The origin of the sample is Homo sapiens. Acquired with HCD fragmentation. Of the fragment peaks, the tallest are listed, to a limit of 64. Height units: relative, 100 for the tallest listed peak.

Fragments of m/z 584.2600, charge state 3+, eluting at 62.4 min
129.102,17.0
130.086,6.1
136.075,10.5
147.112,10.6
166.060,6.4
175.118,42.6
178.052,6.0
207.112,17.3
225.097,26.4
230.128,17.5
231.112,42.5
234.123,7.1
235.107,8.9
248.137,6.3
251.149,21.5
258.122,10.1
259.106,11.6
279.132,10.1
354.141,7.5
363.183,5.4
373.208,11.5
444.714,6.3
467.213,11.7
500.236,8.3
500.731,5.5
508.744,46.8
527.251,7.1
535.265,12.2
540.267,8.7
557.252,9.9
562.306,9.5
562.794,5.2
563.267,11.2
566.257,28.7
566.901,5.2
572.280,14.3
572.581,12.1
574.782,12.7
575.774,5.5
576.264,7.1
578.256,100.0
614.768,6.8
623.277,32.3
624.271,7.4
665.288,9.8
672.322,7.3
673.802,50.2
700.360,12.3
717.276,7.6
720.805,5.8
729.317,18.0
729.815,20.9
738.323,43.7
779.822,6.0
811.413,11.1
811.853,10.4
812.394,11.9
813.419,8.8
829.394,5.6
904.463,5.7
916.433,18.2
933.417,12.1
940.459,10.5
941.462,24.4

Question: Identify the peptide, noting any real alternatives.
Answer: QFETNDQC[+57.0215]RPYHR
Confidence: almost certain, 99%
Next best: nothing close

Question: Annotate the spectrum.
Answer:
ion	m/z
y1	175.12
y6^2	444.71
y7^2	508.74
y8^2	566.26
y9^2	623.28
y10^2	673.80
y11^2	738.32
y12^2	811.85
y7-NH3^2	500.24
y8-H2O^2	557.25
y9-NH3^2	614.77
y10-NH3^2	665.29
y11-H2O^2	729.32
y11-NH3^2	729.82
b2-H2O	258.12
b2-NH3	259.11
b6-H2O	717.28
b12-H2O^2	779.82
a2	248.14
precursor-H2O^3	578.26
immonium Y	136.08

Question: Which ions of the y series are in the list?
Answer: y1, y6, y7, y8, y9, y10, y11 and y12.

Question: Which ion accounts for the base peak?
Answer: At m/z 578.256: precursor-H2O^3, corresponding to the whole peptide after loss of water.

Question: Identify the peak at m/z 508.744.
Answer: The ion y7^2 accounts for m/z 508.744: the last 7 residues (QCRPYHR), charge 2+.